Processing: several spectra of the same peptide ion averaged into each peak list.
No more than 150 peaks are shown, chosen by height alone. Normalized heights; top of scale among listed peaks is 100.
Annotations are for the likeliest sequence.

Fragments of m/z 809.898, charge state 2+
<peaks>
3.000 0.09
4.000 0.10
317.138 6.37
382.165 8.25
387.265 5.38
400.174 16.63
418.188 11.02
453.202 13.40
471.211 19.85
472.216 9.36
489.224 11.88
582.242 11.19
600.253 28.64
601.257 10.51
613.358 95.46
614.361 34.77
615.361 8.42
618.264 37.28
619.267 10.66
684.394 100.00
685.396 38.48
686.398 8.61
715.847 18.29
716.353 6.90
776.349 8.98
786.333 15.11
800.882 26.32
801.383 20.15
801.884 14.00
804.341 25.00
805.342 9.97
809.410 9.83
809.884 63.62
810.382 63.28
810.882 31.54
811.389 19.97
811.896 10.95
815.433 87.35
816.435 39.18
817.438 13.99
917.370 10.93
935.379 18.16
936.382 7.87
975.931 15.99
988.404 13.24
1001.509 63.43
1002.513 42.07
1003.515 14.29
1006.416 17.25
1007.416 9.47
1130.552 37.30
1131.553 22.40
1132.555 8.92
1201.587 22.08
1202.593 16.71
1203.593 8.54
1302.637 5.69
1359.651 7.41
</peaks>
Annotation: y_3 = 387.265; y_5 = 613.358; y_6 = 684.394; y_7 = 815.433; y_8 = 1001.509; y_9 = 1130.552; y_10 = 1201.587; y_11 = 1302.637; y_12 = 1359.651; y_13^2 = 715.847; b_4 = 317.138; b_5 = 418.188; b_6 = 489.224; b_7 = 618.264; b_8 = 804.341; b_9 = 935.379; b_10 = 1006.416; b_5-H2O = 400.174; b_6-H2O = 471.211; b_7-H2O = 600.253; b_8-H2O = 786.333; b_9-H2O = 917.370; b_10-H2O = 988.404; a_8 = 776.349; precursor-H2O^2 = 800.882; precursor^2 = 809.884; b_6-H2O isotope = 472.216; b_7-H2O isotope = 601.257; y_5 isotope = 614.361; y_5 2nd isotope = 615.361; b_7 isotope = 619.267; y_6 isotope = 685.396; y_6 2nd isotope = 686.398; y_13^2 isotope = 716.353; precursor-H2O^2 isotope = 801.383; precursor-H2O^2 2nd isotope = 801.884; b_8 isotope = 805.342; precursor^2 isotope = 810.382; precursor^2 2nd isotope = 810.882; precursor^2 3rd isotope = 811.389; y_7 isotope = 816.435; y_7 2nd isotope = 817.438; b_9 isotope = 936.382; y_8 isotope = 1002.513; y_8 2nd isotope = 1003.515; b_10 isotope = 1007.416; y_9 isotope = 1131.553; y_9 2nd isotope = 1132.555; y_10 isotope = 1202.593; y_10 2nd isotope = 1203.593
Interpretation: STAGTAEWMAPEVLR, 99%
Formula: C70H111N19O23S | Calculated mass: 1617.7821 Da | Intensity explained: 95% | Backbone bonds with an ion: 10 of 14

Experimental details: Derived from Zea mays. MS2 fragmentation method: CID.